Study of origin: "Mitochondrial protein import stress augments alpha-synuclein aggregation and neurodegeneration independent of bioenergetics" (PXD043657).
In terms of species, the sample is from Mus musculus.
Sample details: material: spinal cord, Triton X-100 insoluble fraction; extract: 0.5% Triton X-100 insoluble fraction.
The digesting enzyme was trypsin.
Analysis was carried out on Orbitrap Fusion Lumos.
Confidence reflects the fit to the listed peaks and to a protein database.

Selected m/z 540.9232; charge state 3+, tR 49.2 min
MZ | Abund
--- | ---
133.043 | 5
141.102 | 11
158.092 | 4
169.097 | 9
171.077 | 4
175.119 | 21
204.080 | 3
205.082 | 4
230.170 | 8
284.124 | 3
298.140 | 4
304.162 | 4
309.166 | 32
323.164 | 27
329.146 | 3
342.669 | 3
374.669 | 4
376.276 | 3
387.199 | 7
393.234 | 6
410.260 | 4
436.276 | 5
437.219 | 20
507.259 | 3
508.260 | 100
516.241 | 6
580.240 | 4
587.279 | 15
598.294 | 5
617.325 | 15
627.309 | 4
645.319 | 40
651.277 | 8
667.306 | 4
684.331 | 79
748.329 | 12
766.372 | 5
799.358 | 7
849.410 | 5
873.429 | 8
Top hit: [TMT6plex]-YDHLDPAEM[Oxidation]ER (99%)
Chemical formula: C66[13C]4H106N17[15N]O24S; Calculated monoisotopic mass: 1619.7453 Da; Matched intensity: 84%; Bonds covered: 8 of 10; From protein: Heat shock 70 kDa protein 4L (Hspa4l, P48722); Location: 726-736; Protein's organism: Mus musculus; Neutral mass: 1619.748 Da
Ions assigned: [(141.102, "internal PA-28"), (158.092, "y1-17"), (169.097, "internal PA"), (175.119, "y1"), (230.170, "whole tag"), (284.124, "internal DPA"), (298.140, "internal PAE"), (304.162, "y2"), (323.164, "b3(2+)"), (342.669, "y6-64(2+)"), (374.669, "y6(2+)"), (387.199, "y3-64"), (393.234, "b1"), (437.219, "b5(2+)"), (508.260, "b2"), (516.241, "y4-64"), (580.240, "y4"), (587.279, "y5-64"), (617.325, "a3"), (627.309, "b3-18"), (645.319, "b3"), (651.277, "y5"), (684.331, "y6-64"), (748.329, "y6"), (799.358, "y7-64"), (873.429, "b5")]